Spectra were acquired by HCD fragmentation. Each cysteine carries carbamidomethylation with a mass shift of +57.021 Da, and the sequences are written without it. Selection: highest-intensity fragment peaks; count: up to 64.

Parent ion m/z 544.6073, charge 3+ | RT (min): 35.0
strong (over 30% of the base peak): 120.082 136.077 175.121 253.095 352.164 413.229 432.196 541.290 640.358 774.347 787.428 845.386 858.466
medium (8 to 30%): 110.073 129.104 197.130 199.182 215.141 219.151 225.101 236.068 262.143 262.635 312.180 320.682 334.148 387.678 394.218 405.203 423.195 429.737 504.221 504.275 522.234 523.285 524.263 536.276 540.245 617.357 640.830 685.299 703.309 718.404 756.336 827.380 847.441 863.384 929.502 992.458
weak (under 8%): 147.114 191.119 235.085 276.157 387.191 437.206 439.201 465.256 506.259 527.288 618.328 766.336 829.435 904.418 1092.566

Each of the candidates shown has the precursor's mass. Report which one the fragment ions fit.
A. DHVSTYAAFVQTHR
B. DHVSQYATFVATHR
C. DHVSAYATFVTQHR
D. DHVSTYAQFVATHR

Candidate A, DHVSTYAAFVQTHR.

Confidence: near certain
Peaks accounted for:
ion	m/z
imm(H)	110.073
imm(F)	120.082
imm(Y)	136.077
y(1)	175.121
a(2)	225.101
b(2)-H2O	235.085
b(2)	253.095
y(4)-H2O++	262.143
y(4)-NH3++	262.635
y(2)	312.180
y(5)++	320.682
b(3)	352.164
b(7)++	387.678
y(6)++	394.218
y(3)	413.229
b(8)++	423.195
y(7)++	429.737
b(4)	439.201
y(8)++	465.256
b(5)-H2O	522.234
y(4)-NH3	524.263
b(5)	540.245
y(4)	541.290
y(5)	640.358
y(11)++	640.830
b(6)-H2O	685.299
b(6)	703.309
b(7)-H2O	756.336
b(7)	774.347
y(6)	787.428
b(8)-H2O	827.380
b(8)	845.386
y(7)	858.466
y(8)	929.502
b(9)	992.458
y(9)	1092.566